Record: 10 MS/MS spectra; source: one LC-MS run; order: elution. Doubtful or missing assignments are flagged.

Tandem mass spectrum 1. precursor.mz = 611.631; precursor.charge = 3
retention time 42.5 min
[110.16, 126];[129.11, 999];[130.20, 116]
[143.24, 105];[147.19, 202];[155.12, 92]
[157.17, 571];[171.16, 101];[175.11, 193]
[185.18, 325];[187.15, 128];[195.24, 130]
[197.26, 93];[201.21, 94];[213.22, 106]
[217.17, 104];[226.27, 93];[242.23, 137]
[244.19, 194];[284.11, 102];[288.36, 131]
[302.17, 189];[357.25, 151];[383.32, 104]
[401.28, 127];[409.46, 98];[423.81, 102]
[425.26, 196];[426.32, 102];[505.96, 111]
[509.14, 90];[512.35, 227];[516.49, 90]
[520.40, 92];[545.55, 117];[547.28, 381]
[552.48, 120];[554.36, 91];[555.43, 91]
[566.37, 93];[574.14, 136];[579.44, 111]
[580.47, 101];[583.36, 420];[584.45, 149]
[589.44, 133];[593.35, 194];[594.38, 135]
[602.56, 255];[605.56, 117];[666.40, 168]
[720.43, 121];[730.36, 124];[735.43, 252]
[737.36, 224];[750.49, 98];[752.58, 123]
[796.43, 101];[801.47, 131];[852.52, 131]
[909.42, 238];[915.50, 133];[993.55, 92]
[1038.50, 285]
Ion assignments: y1 +R 175.11 | y2 +L 288.36 | y3 +H 425.26 | y3++ 213.22 | y4 +S 512.35 | y5 +A 583.36 | y6 +M[+15.9949] 730.36 | y7 +A 801.47 | y7++ 401.28 | y8 +N 915.50 | b2 +LK 242.23 | b8++ 423.81 | b10++ +AN 516.49 | y1-H2O 157.17 | y5-NH3 566.37 | parent-H2O+++ 605.56 | Imm-H 110.16 | y5 M+1 584.45
Best candidate: LKGEDMTAANAM[+15.9949]ASHLR via the M+1 peak (confidence 98%)

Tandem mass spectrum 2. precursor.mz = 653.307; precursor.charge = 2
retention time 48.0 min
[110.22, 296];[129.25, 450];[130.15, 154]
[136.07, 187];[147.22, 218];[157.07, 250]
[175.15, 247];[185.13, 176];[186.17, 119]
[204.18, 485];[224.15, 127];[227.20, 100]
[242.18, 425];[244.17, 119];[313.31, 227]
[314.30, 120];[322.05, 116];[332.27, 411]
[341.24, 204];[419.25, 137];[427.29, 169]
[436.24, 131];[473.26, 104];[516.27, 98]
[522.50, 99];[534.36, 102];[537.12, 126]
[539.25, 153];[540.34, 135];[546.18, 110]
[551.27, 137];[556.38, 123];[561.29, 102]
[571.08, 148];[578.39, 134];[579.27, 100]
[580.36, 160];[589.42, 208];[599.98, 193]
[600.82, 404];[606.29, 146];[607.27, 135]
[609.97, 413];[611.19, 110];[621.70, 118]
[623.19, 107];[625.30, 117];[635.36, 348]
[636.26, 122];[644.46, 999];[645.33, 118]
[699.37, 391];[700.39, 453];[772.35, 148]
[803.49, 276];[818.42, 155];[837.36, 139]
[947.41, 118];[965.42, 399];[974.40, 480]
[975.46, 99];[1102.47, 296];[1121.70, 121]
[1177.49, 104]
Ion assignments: y1 +K 147.22 | y2 +G 204.18 | y3 +K 332.27 | y5 +SD[+21.9819] 556.38 | y7 +FD 818.42 | y8 +F 965.42 | y10 +GV 1121.70 | y10++ 561.29 | y11++ +P 609.97 | b2 +SP 185.13 | b3 +G 242.18 | b4 +V 341.24 | b6 +FF 635.36 | b8 +DS 837.36 | b9 +D[+21.9819] 974.40 | b10 +K 1102.47 | y1-H2O 129.25 | y5-NH3 539.25 | y11-H2O++ 600.82 | b3-H2O 224.15 | a2 157.07 | a4 313.31 | parent-H2O++ 644.46 | b6 M+1 636.26 | b9 M+1 975.46
Best candidate: SPGVFFDSDKGK with a sodium ion in place of a proton (+21.982 Da) (unlocalised) (confidence 90%)

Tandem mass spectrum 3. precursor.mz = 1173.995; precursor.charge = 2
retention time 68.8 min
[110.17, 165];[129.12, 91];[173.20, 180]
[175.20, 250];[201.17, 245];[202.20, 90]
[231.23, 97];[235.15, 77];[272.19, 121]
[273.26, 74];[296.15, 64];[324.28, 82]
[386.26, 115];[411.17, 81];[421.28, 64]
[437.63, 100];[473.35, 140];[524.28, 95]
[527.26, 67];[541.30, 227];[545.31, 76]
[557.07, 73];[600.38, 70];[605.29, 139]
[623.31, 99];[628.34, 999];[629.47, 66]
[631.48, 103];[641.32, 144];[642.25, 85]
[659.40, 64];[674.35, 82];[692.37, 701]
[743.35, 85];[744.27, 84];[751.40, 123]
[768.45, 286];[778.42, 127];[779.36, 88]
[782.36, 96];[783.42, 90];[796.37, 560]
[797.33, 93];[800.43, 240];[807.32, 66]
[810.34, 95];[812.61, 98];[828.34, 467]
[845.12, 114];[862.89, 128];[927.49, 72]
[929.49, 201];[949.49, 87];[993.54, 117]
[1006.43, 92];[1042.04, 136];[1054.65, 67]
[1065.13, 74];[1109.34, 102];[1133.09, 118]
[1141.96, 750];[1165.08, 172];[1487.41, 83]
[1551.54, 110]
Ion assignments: nothing assigned
Best candidate: unknown

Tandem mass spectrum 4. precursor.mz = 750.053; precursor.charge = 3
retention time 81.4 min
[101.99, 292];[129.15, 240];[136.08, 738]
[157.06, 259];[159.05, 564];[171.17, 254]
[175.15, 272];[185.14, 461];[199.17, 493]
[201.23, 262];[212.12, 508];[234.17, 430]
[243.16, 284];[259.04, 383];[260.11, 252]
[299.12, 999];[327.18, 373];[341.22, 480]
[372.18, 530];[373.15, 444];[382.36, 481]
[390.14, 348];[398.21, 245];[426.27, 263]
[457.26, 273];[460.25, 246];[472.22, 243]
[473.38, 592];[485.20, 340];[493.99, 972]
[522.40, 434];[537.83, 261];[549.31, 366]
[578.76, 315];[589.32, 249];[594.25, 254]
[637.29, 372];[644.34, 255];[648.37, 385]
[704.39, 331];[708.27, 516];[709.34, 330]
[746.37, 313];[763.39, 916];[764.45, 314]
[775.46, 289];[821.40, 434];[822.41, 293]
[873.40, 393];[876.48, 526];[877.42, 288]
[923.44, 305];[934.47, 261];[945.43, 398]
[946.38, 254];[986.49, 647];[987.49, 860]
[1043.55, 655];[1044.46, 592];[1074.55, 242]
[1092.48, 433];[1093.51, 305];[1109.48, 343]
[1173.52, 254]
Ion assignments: y2 +SK 234.17 | y4 +LL 460.25 | y5 +E 589.32 | y6 +D 704.39 | y7 +A 775.46 | y9 +PN 986.49 | y10 +G 1043.55 | y10++ 522.40 | y11++ +L 578.76 | b5 549.31 | b6 +V 648.37 | b7 +D 763.39 | b7++ 382.36 | b8 +L 876.48 | b10 +SE 1092.48 | y1-H2O 129.15 | b7-NH3 746.37 | b10-H2O 1074.55 | b10-H2O++ 537.83 | b11-H2O++ 594.25 | a2 199.17 | y18-NH3++ or y18-H2O++ 934.47 | b7 M+1 764.45 | b8 M+1 877.42 | b10 M+1 1093.51
Best candidate: [+26.0157]-ISHGQVDLSELGPNADELLSK (confidence 45%)

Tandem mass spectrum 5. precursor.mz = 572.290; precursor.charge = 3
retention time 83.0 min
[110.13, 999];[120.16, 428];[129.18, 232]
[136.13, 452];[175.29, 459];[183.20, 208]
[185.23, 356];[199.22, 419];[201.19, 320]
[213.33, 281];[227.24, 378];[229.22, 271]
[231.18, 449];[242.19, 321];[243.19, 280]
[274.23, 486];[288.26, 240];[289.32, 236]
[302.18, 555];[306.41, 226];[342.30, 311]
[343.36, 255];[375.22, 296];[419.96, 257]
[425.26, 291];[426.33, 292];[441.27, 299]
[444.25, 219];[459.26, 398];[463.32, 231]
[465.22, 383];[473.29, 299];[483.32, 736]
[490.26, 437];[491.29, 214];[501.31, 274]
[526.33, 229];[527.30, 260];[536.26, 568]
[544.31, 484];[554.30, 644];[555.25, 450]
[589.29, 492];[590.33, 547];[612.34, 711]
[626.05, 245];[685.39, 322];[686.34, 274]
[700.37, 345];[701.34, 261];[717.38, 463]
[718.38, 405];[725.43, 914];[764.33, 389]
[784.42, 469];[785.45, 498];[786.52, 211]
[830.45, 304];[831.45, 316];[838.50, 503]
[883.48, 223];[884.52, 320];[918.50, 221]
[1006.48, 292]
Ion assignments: y1 +R 175.29 | y4 +HGG 426.33 | y5 +G 483.32 | y5++ 242.19 | y6 +E 612.34 | y7 +L 725.43 | y8 +L 838.50 | y8++ 419.96 | y11++ +IDL 590.33 | y12++ +A 626.05 | b2 +[+42.0106]-MG 231.18 | b3 +A 302.18 | b4 +Y 465.22 | b5 +A 536.26 | b7 +ID 764.33 | a3 274.23 | Imm-H 110.13 | Imm-Y 136.13
Best candidate: [+42.0106]-MGAYAIDLLLEGHGGR (confidence 90%)

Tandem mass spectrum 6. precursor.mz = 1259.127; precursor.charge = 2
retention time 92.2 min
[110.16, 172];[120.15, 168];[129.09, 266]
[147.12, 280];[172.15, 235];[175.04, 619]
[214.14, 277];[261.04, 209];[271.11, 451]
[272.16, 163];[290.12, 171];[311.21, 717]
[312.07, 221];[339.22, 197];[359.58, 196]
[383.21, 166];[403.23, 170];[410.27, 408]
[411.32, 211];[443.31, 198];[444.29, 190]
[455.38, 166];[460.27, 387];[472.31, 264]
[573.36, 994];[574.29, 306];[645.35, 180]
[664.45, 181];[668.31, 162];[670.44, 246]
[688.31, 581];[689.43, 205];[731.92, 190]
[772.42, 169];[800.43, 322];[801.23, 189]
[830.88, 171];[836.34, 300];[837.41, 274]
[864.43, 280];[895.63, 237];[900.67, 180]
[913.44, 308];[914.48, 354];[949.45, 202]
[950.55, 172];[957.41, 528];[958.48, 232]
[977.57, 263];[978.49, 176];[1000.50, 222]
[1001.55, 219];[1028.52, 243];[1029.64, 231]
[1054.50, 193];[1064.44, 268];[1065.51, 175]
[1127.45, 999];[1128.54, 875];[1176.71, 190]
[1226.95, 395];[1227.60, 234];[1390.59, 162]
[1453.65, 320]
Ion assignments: y1 +R 175.04 | y2 +D 290.12 | y3 +L 403.23 | y4 +G 460.27 | y5 +I 573.36 | y6 +D 688.31 | y8 +PD 900.67 | y9 +G 957.41 | y11 +GI 1127.45 | y17++ 895.63 | b2 +YF 311.21 | b3 +V 410.27 | b7 864.43 | b8 +L 977.57 | b9 +S 1064.44 | y4-NH3 443.31 | a7 836.34 | a8 949.45 | b5 or y6-H2O 670.44 | Imm-H 110.16 | Imm-F 120.15 | y5 M+1 574.29 | y6 M+1 689.43 | y9 M+1 958.48 | b8 M+1 978.49 | b9 M+1 1065.51 | y11 M+1 1128.54
Best candidate: YFVLM[+15.9949]GHLSPLDGIGPDDIGLDR via the M+1 peak (confidence 99%)

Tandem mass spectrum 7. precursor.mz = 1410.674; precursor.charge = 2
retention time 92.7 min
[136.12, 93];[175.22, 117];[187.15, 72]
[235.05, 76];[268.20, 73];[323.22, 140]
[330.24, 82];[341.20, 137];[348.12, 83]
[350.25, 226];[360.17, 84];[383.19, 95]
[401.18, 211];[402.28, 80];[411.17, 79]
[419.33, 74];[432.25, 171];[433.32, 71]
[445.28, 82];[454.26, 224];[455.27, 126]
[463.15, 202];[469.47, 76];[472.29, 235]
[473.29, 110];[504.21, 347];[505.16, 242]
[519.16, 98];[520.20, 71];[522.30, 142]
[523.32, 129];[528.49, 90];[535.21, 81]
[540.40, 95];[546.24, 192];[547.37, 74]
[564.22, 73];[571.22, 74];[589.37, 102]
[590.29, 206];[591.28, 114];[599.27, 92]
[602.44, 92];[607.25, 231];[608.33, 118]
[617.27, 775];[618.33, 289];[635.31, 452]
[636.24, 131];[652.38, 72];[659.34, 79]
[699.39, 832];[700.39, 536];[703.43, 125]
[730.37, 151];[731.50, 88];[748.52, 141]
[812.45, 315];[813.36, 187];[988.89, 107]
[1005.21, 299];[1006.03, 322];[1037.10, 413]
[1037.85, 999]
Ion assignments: y1 +R 175.22 | y3 +QE 432.25 | y5 +GL 602.44 | y6 +P 699.39 | y7 +I 812.45 | y17++ 1037.10 | b4 401.18 | b5 +A 472.29 | b6 +Y 635.31 | b7 +I 748.52 | b3-H2O 268.20 | b4-H2O 383.19 | b5-H2O 454.26 | b6-H2O 617.27 | b7-H2O 730.37 | a6 607.25 | Imm-Y 136.12 | b4 M+1 402.28 | b6-H2O M+1 618.33 | b6 M+1 636.24 | b7-H2O M+1 731.50 | y7 M+1 813.36
Best candidate: ATIDAYIPPQSLEEM[+15.9949]W[+31.9898]DIPGLQER (confidence 35%)

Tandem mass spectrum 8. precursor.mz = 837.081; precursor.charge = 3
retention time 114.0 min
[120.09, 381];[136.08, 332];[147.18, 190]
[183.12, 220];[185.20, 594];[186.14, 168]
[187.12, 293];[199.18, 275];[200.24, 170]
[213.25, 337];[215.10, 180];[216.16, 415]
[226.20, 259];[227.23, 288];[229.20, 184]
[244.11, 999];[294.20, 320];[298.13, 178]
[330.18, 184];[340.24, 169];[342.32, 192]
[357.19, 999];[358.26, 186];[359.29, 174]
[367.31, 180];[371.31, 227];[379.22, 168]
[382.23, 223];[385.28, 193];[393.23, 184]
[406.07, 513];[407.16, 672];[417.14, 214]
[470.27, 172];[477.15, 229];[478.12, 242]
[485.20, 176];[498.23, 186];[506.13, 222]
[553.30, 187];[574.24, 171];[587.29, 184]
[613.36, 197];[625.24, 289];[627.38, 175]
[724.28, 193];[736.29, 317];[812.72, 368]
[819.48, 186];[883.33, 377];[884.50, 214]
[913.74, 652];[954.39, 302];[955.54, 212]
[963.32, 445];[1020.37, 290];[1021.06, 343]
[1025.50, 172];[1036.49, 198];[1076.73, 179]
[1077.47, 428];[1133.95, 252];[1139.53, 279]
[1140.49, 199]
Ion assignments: y1 +K 147.18 | y2 +F 294.20 | y3 +V 393.23 | y14++ 812.72 | y16++ +SD 913.74 | y17++ +V 963.32 | y18++ +D 1020.37 | y19++ +L 1077.47 | y20++ +L 1133.95 | b2 +NE 244.11 | b3 +L 357.19 | b4 +L 470.27 | b3-NH3 340.24 | a2 216.16 | Imm-F 120.09 | b3 M+1 358.26
Best candidate: NELLDVSDVSDTIN[+0.9840]SIREDVFK (confidence 70%)

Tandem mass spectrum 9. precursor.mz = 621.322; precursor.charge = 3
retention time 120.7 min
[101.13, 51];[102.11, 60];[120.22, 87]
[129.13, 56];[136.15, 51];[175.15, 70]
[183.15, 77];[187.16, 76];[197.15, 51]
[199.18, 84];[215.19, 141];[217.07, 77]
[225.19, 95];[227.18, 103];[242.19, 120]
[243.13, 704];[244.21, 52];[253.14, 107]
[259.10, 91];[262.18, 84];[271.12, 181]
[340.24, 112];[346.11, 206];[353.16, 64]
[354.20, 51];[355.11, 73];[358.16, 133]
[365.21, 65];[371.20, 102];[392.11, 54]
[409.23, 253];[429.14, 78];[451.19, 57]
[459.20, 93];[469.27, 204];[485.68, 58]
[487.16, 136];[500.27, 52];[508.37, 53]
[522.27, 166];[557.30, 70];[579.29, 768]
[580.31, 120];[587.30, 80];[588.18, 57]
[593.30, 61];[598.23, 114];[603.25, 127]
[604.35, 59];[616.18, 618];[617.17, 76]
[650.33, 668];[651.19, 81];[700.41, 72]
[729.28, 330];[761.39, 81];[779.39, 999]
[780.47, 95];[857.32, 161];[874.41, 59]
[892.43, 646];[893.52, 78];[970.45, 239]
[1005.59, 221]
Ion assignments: y1 +R 175.15 | y2 +S 262.18 | y3 +F 409.23 | y4 +L 522.27 | y5 +G 579.29 | y6 +A 650.33 | y7 +E 779.39 | y8 +L 892.43 | y9 +I 1005.59 | b2 +[+42.0106]-DL 271.12 | b3 +S 358.16 | b4 +E 487.16 | b5 +E 616.18 | b6 +L 729.28 | b7 +Q 857.32 | b8 +I 970.45 | b8++ 485.68 | y3-NH3 392.11 | y7-H2O 761.39 | y8-H2O 874.41 | a2 243.13 | a4 459.20 | y5 M+1 580.31 | b5 M+1 617.17 | y6 M+1 651.19 | y7 M+1 780.47 | y8 M+1 893.52
Best candidate: [+42.0106]-DLSEELQILEAGLFSR (confidence 85%)

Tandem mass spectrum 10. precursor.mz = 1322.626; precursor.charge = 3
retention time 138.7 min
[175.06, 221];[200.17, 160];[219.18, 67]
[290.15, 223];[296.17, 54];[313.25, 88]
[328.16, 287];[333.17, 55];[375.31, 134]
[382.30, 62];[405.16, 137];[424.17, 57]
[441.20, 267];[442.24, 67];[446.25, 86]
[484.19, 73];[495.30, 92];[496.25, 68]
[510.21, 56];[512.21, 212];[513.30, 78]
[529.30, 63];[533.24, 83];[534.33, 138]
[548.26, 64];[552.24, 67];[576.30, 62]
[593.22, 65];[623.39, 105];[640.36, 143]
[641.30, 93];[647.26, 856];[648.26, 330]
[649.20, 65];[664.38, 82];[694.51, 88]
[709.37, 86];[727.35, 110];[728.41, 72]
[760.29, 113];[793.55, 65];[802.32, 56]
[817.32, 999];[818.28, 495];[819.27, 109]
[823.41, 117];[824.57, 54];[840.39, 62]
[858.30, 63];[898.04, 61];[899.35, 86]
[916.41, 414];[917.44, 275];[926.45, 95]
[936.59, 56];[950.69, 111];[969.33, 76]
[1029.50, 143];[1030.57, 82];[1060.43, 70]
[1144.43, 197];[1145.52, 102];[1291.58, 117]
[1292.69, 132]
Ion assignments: y1 +R 175.06 | y2 +D 290.15 | y3 +D 405.16 | y4 +Q 533.24 | y5 +N 647.26 | y6 +I 760.29 | y7 +G 817.32 | b3 +[+57.0215]-AQA 328.16 | b4 +L 441.20 | b5 +A 512.21 | b4-NH3 424.17 | b5-NH3 495.30 | b8-H2O 823.41 | b4 M+1 442.24 | b5 M+1 513.30 | y5 M+1 648.26 | y7 M+1 818.28 | b8-H2O M+1 824.57
Best candidate: [+57.0215]-AQALAESIEEQDDDTNLIAFAMNLFDIIGINQDDR (confidence 30%)

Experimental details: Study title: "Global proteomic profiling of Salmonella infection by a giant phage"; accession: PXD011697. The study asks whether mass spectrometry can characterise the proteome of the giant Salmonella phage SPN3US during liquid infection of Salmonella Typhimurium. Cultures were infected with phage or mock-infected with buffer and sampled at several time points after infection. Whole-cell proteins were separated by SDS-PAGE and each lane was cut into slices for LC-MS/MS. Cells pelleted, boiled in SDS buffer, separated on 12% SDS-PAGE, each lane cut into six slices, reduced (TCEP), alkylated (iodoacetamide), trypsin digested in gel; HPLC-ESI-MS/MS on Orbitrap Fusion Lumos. Sample conditions: organism: Salmonella enterica serovar Typhimurium; material: cells; medium: M9CA medium with glucose. The peptides come from proteins digested with trypsin. Spectra from Orbitrap Fusion Lumos. MS2 resolution: low (0.5 m/z tolerance).